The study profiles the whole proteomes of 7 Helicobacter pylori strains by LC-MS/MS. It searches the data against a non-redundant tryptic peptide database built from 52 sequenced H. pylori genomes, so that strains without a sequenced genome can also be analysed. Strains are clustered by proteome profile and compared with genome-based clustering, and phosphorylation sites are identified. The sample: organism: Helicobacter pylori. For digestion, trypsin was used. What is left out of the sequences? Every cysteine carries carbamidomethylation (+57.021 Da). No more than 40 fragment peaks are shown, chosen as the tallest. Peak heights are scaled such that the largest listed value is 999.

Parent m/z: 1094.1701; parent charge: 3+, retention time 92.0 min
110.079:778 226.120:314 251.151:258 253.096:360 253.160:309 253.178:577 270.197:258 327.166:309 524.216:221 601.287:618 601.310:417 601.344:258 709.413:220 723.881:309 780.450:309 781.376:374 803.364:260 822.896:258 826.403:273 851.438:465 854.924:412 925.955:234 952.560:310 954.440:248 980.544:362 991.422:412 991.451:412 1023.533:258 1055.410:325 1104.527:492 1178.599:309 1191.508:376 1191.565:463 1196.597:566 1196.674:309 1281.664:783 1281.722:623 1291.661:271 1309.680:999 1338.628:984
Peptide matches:
1. IRPQTIAAEDTLHDM[Oxidation]GIFSITSSDSQAM[Oxidation]GR (90%)
PTMs: oxidation on M15 and oxidation on M28
Formula: C136H222N40O50S2
Monoisotopic mass: 3279.5500 Da
Intensity explained: 40%
Cleavages seen: 10 of 29
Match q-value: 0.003
Protein: Urease subunit beta (ureB, P69996)
Residues: 339-368
Organism: Helicobacter pylori
Neutral mass: 3279.488 Da
Marked peaks:
1055.410 → y10+
270.197 → b2+
709.413 → b6+
780.450 → b7+
980.544 → b9+
1196.597 → b11+
1309.680 → b12+
723.881 → b13++
781.376 → b14++
854.924 → b15++
601.287 → y6-CH4SO+
991.422 → y10-CH4SO+
253.160 → b2-NH3+
1178.599 → b11-H2O+
1291.661 → b12-H2O+
1104.527 → b20-H2O++